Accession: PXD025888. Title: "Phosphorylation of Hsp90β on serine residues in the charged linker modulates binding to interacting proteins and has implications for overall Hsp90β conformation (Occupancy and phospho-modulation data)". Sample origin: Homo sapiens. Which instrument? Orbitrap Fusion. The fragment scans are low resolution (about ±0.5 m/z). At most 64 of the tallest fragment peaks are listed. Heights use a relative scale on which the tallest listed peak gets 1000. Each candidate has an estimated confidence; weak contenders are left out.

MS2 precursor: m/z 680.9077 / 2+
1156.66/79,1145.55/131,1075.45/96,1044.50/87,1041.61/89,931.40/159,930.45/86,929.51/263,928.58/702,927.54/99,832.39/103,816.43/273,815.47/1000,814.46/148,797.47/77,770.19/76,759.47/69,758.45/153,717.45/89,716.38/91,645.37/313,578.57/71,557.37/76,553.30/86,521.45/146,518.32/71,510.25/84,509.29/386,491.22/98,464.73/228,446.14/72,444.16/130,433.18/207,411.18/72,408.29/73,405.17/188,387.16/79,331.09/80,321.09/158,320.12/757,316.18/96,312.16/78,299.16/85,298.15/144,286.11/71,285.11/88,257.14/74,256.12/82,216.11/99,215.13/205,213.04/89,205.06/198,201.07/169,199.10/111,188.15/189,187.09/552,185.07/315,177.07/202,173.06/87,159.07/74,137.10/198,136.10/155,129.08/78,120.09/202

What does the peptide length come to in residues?
Number of residues: 12.

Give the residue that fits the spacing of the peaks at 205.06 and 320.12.
Difference 115.06, in line with aspartate (D) (residue mass 115.03).

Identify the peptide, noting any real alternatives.
GFDILGIK[Label:13C(6)15N(2)]PVQR[Label:13C(6)15N(4)], 99%

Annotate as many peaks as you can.
815.47: y7
320.12: b3
928.58: y8
187.09: b2-H2O
509.29: y4
185.07: y1
645.37: y5
816.43: y7 M+1
929.51: y8 M+1
464.73: y8++
433.18: b4
120.09: imm F
177.07: a2
205.06: b2
405.17: a4
758.45: y6
521.45: y9++
491.22: y4-H2O
716.38: b7
1041.61: y9
510.25: y4 M+1
1156.66: y10
797.47: y7-H2O
408.29: y7++
518.32: a5
759.47: y6 M+1

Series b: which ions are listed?
b2, b3, b4 and b7.

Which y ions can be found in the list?
y1, y4, y5, y6, y7, y8, y9 and y10.

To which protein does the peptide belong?
Arginine--tRNA ligase, cytoplasmic (RARS1, P54136), residues 648 to 659.

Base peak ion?
Ion y7 is the peak at m/z 815.47: the last 7 residues (GIKPVQR), charge 1+.